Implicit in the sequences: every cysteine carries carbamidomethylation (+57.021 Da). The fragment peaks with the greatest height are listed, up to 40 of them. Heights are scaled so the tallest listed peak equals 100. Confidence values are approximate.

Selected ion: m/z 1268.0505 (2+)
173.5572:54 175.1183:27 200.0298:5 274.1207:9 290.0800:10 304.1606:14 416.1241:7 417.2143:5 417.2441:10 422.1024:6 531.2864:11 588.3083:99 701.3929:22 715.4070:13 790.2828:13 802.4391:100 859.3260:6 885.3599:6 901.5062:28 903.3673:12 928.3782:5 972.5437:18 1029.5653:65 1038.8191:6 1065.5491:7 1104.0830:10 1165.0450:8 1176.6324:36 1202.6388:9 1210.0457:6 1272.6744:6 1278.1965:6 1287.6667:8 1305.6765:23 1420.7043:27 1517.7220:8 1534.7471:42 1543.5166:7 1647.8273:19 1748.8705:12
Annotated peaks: 175.12 is y1 +R, 304.16 is y2 +E, 417.24 is y3 +I, 531.29 is y4 +N, 588.31 is y5 +G, 701.39 is y6 +I, 802.44 is y7 +T, 901.51 is y8 +V, 972.54 is y9 +A, 1029.57 is y10 +G, 1176.63 is y11 +F, 1305.68 is y12 +E, 1420.70 is y13 +D, 1534.75 is y14 +N, 1647.83 is y15 +L, 1748.87 is y16 +T, 274.12 is b2 +LC, 1287.67 is y12-H2O, 1517.72 is y14-NH3, 790.28 is b7-H3PO4, 903.37 is b8-H3PO4, 290.08 is internal CE
Proposed sequence: LCEGS(ph)CTLNDEFGAVTIGNIER
How sure: 98%
PTMs: phosphorylation on S5; Chemical formula: C101H164N29O41PS2; Monoisotopic mass: 2534.0819 Da; Precursor mass error: +1.8 ppm; Share of listed intensity explained: 78%; Cleavages seen: 17 of 21; Precursor neutral mass: 2534.086 Da

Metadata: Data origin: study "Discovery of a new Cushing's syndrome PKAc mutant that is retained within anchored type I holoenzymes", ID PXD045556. The study's record names Escherichia coli and Homo sapiens. This study characterises a Cushing's syndrome driver mutation in the PKA catalytic subunit (PKAc W196G). These runs measure autophosphorylation of wild-type and W196G PKAc proteins purified from E. coli, comparing tryptic digests of the two forms by quantitative mass spectrometry. Purified recombinant PKAc was reduced, alkylated and digested with trypsin (or elastase), then cleaned up on SCX stage tips. Nano-LC on an Easy-Spray C18 column, 60-min gradient, Orbitrap Fusion with HCD data-dependent MS/MS. The sample: material: purified recombinant PKA catalytic subunit; genotype: PKAc W196G; method: nano-LC C18, Orbitrap Fusion, HCD DDA.